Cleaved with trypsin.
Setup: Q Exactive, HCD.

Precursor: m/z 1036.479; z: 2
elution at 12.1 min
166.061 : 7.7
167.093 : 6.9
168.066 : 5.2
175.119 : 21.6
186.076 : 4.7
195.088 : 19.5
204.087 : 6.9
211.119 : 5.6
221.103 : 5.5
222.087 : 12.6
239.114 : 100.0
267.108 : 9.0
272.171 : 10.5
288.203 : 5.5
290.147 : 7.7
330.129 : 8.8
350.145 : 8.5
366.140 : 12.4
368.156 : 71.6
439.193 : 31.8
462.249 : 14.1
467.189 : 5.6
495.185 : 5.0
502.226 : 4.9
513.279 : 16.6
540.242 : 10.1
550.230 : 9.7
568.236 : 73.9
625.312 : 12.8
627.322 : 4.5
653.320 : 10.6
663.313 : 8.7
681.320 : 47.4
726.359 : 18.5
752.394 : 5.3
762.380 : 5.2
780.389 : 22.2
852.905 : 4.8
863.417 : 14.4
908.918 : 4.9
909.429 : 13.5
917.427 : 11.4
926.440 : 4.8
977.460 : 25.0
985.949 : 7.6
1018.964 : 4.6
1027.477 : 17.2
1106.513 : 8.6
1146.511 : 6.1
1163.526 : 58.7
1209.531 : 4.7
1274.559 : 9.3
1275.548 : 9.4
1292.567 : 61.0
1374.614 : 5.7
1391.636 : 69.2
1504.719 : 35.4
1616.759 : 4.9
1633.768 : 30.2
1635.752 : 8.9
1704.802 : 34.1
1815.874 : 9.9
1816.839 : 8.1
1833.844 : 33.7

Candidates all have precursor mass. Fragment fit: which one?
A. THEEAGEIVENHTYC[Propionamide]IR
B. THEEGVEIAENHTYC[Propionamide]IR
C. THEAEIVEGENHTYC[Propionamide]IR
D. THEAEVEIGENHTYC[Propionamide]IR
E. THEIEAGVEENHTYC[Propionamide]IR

Best fit: C

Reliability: almost certain, 99%
Peak annotations:
m/z 239.114: b2
m/z 568.236: b5
m/z 368.156: b3
m/z 1391.636: y11
m/z 1292.567: y10
m/z 1163.526: y9
m/z 681.320: b6
m/z 1504.719: y12
m/z 1704.802: y14
m/z 1833.844: y15
m/z 439.193: b4
m/z 1633.768: y13
m/z 977.460: y7
m/z 780.389: b7
m/z 175.119: y1
m/z 726.359: y5
m/z 1027.477: p-H2O++
m/z 863.417: y6
m/z 462.249: y3
m/z 909.429: b8
m/z 625.312: y4
m/z 917.427: y15++
m/z 653.320: a6
m/z 540.242: a5
m/z 550.230: b5-H2O
m/z 1275.548: y10-NH3
m/z 1274.559: y10-H2O
m/z 267.108: int(HE)
m/z 330.129: int(EAE)
m/z 663.313: b6-H2O
m/z 1106.513: y8
m/z 350.145: b3-H2O
m/z 985.949: y16++
m/z 1374.614: y11-NH3
m/z 211.119: a2
m/z 467.189: int(HEAE)
m/z 221.103: b2-H2O
m/z 288.203: y2
m/z 752.394: a7
m/z 762.380: b7-H2O
m/z 908.918: y15-NH3++
m/z 852.905: y14++
m/z 1209.531: b11